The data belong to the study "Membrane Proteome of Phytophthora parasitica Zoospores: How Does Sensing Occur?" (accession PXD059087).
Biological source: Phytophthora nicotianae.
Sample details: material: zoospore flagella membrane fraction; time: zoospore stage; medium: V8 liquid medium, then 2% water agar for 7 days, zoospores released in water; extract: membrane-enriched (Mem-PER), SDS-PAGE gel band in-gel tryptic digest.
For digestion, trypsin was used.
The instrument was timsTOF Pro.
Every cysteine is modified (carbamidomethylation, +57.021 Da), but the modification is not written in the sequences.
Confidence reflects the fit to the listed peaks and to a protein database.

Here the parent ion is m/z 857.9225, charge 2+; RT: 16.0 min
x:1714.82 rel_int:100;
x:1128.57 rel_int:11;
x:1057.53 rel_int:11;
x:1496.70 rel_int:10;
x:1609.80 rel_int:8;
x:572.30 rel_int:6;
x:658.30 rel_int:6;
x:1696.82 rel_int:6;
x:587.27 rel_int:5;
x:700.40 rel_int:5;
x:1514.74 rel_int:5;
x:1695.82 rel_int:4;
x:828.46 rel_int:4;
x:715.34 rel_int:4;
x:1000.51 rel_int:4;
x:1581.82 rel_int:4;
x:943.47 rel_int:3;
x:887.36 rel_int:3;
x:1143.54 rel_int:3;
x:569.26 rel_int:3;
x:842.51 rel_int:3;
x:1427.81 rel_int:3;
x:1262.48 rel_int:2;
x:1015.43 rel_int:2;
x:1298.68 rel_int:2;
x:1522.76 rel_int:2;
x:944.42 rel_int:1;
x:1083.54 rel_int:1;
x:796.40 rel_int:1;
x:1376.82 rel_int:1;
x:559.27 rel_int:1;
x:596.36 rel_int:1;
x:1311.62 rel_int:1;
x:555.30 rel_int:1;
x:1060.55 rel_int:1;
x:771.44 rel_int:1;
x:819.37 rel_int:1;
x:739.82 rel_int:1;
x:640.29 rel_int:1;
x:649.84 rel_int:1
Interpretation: AESEGLAGGDGAKPAAGGLS (near certain)
Modified residues: none | Calculated mass: 1713.8170 Da | Error: +7.9 ppm | Explained intensity: 86% | Cleavages seen: 13 of 19 | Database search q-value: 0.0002 | Observed mass: 1713.830 Da | Specificity: one end was not made by the enzyme | Order not fixed by the main ion series: A1-E2, S3-E4, G5-L6, P14-A15, A16-G18
Assigned peaks:
1714.82	precursor
1128.57	y14
1057.53	y13
1496.70	b18
1609.80	b19
572.30	y7
658.30	b7
587.27	b6
700.40	y8
1514.74	y18
828.46	y10
715.34	b8
1000.51	y12
943.47	y11
887.36	b10
1143.54	b13
569.26	b6-H2O
1015.43	b12
1298.68	y16
796.40	b19-H2O++
559.27	a6
1311.62	b15
771.44	y9
640.29	b7-H2O
649.84	y16++